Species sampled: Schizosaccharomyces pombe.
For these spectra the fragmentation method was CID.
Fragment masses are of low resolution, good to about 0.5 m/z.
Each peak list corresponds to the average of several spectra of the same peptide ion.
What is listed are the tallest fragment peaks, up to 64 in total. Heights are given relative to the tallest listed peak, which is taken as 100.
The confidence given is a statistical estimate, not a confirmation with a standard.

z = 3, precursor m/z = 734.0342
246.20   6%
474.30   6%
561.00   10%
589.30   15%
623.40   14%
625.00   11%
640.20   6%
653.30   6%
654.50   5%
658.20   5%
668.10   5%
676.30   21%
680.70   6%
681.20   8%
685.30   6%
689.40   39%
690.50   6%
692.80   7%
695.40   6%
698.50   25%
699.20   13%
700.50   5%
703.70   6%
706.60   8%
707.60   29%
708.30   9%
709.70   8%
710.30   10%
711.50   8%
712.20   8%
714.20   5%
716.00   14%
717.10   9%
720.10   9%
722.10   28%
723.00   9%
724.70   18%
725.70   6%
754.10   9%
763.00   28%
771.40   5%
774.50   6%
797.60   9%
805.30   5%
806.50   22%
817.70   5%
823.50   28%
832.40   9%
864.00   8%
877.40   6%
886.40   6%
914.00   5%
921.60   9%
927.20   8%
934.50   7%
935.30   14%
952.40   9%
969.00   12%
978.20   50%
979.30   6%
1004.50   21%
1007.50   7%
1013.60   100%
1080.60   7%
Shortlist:
1) HGTIDVSPSLLQEFSDDLAR, probability 99%
PTMs: none; Source protein: Histidine protein methyltransferase 1 (SPAC1071.05, Q9UTQ8); Protein positions: 191-210; Taxon: Schizosaccharomyces pombe
Ion assignments:
246.20 → y2
474.30 → y4
561.00 → b11^2+
589.30 → y5
623.40 → b6
625.00 → b12^2+
676.30 → y6
689.40 → b13^2+
710.30 → b7
754.10 → b14-18^2+
763.00 → b14^2+
797.60 → b15-18^2+
805.30 → y7-18
806.50 → b15^2+
823.50 → y7
864.00 → b16^2+
921.60 → b17^2+
934.50 → y8-18
952.40 → y8
969.00 → b18-18^2+
978.20 → b18^2+
1004.50 → b19-18^2+
1007.50 → b10
1013.60 → b19^2+
1080.60 → y9